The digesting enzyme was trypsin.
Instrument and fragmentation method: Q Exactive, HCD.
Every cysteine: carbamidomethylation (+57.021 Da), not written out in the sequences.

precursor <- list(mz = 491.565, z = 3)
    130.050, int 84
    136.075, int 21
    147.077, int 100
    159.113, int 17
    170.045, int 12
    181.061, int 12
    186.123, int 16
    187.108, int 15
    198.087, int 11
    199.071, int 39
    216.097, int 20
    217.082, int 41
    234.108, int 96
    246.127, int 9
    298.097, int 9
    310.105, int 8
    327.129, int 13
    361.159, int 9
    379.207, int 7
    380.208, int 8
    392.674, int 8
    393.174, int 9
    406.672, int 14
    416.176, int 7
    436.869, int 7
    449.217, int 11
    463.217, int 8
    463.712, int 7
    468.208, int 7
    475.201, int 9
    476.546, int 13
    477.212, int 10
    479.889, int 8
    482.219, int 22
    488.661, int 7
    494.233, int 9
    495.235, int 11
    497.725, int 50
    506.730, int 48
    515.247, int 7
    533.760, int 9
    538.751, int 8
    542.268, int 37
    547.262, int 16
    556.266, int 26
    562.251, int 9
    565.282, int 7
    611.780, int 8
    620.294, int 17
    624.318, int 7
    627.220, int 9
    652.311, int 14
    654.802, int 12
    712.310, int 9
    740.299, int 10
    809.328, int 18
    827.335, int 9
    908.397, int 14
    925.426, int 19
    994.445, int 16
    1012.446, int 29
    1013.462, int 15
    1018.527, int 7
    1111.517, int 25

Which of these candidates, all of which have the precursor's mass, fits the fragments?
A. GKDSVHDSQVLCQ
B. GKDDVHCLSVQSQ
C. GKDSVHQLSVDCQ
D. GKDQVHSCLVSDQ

Choice B, GKDDVHCLSVQSQ. Per candidate, the matched b and y ions number 3 for A, 14 for B, 3 for C and 2 for D.

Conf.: 0.99
Fragment ions: y1 at 147.077; y2 at 234.108; b2 at 186.123; b4 at 416.176; b5 at 515.247; b6 at 652.311; b7++ at 406.672; b8 at 925.426; b8++ at 463.217; b9 at 1012.446; b9++ at 506.730; b10 at 1111.517; b10++ at 556.266; b11++ at 620.294; y1-NH3 at 130.050; y2-H2O at 216.097; y2-NH3 at 217.082; b8-NH3 at 908.397; b9-H2O at 994.445; b9-H2O++ at 497.725; b10-H2O++ at 547.262; b11-NH3++ at 611.780; b12-H2O++ at 654.802; int. SV-CO at 159.113; int. SV at 187.108; int. HC at 298.097